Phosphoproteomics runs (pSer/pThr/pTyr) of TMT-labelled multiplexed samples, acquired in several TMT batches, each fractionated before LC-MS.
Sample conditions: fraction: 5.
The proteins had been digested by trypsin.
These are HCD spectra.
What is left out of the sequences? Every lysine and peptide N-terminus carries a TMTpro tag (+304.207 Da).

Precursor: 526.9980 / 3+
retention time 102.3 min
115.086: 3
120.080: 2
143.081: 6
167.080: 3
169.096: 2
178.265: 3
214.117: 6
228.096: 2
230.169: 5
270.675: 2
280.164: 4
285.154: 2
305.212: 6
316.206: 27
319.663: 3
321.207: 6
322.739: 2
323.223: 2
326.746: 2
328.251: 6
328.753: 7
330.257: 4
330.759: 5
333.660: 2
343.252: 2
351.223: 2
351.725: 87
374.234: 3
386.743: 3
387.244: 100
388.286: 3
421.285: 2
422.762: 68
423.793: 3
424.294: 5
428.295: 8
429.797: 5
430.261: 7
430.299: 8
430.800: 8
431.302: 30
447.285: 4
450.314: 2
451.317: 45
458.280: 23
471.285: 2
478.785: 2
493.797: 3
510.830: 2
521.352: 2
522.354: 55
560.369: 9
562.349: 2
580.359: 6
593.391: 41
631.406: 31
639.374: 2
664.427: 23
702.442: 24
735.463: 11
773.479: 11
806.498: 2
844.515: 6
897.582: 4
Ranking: {"AAIAAAAAAAAK": "99%"}
PTMs: only the fixed ones
Molecular formula: C58[13C]14H125N15[15N]4O19
Monoisotopic mass: 1577.9750 Da
Measured neutral mass: 1577.972 Da
Fragment assignments:
522.354 y2
451.317 y1
593.391 y3
631.406 b4
702.442 b5
664.427 y4
773.479 b6
735.463 y5
560.369 b3
305.212 intact tag
214.117 int(AAA)
844.515 b7
447.285 b2
806.498 y6
285.154 int(AAAA)